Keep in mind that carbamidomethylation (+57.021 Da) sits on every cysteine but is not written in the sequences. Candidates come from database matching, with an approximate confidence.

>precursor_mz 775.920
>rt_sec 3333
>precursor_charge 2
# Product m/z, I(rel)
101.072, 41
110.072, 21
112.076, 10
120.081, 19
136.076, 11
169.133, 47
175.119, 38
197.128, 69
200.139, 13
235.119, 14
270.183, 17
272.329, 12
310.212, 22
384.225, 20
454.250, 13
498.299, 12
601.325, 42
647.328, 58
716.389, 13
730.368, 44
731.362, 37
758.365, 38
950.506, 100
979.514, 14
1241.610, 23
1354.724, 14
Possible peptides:
  PVLYQPHLEALDR	good, 85%
Mods: none
Elemental formula: C71H111N19O20
Monoisotopic mass: 1549.8253 Da
Explained intensity: 60%
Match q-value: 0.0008
Protein match: Extracellular serine/threonine protein kinase FAM20C (FAM20C, Q8IXL6)
Position in protein: 536-548
Species: Homo sapiens
Measured neutral mass: 1549.825 Da
Residues the ladder does not order: P1-V2, Y4-Q5, P6-H7, L8-D12
Interpreted peaks:
175.119  y_1
716.389  y_6
950.506  y_8
1241.610  y_10
1354.724  y_11
197.128  b_2
310.212  b_3
601.325  b_5
169.133  a_2
235.119  internal PH
101.072  imm(Q)
110.072  imm(H)
136.076  imm(Y)

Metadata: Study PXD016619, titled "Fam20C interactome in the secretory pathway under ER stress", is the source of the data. The sample was sourced from Homo sapiens. Sample conditions: strain: HepG2; material: cells; genotype: FLAG-tagged Fam20C overexpression; extract: anti-FLAG immunoprecipitation, in-gel digest. The proteins underwent trypsin digestion. Fragmentation by HCD; spectra measured on Q Exactive.